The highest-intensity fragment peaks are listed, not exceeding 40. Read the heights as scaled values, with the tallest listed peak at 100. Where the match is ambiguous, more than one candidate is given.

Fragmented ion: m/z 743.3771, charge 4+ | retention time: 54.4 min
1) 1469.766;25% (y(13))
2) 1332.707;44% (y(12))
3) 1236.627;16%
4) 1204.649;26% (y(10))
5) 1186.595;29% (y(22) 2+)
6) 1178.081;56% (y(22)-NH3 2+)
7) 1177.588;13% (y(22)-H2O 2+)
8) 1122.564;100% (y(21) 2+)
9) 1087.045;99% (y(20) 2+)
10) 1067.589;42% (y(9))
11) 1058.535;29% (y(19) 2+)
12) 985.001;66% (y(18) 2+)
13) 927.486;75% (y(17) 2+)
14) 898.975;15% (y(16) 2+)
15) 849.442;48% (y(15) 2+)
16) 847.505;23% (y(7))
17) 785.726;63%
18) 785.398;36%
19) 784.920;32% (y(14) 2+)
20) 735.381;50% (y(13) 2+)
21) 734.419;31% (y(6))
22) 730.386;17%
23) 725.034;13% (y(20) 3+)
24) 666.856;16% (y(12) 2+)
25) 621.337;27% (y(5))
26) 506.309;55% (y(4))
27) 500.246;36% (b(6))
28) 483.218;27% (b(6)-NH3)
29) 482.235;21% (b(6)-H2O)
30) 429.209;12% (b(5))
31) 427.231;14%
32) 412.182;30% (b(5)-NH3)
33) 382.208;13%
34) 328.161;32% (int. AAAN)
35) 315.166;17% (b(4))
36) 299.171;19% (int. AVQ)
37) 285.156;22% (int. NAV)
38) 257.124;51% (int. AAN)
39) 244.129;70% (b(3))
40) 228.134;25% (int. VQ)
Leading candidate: TAAANAVQAGFDGVEVHGAHGYLLDAFLR (99%)
Elemental formula: C133H200N38O40
Theoretical neutral mass: 2969.4784 Da
Mass error: +0.3 ppm
Backbone bonds with an ion: 21 of 28
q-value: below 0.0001
Measured neutral mass: 2969.479 Da

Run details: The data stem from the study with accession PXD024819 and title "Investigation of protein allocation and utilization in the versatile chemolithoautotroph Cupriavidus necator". Species of origin: Cupriavidus necator H16. Conditions of this sample: strain: H16 (DSM 428); genome: GCA_000009285.2; material: whole cells; setting: chemostat steady state; medium: minimal medium, ammonium limitation (fructose carbon source); dilution rate: 0.25 per hour. The peptides come from proteins digested with trypsin. Instrument and fragmentation method: Q Exactive HF, HCD.